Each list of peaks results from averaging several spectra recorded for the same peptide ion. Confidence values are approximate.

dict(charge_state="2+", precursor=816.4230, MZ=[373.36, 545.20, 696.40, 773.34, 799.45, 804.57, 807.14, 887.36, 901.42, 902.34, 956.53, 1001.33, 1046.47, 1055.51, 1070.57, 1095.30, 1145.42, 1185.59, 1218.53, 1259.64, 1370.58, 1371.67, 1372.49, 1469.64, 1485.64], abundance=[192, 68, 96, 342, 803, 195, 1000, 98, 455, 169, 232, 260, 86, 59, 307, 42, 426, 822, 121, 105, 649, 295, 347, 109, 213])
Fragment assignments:
373.36: y3
545.20: b6-NH3
696.40: y6-H2O
807.14: precursor-H2O++
956.53: y8
1070.57: y9
1145.42: b11
1185.59: y10
1259.64: b12
1370.58: y13
1371.67: y13 isotope
1372.49: b13
1485.64: b14
Peptide candidates:
1. NFGGADNEIVQNILK	confident
Modifications: none
Elemental formula: C71H114N20O24
Calculated monoisotopic mass: 1630.8315 Da
Intensity explained: 63%
Residues the ladder does not order: N1-F2, G3-A5, E8-Q11

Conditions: Taxonomy: Plasmodium falciparum. Acquired with CID fragmentation. Fragment tolerance: 0.5 m/z.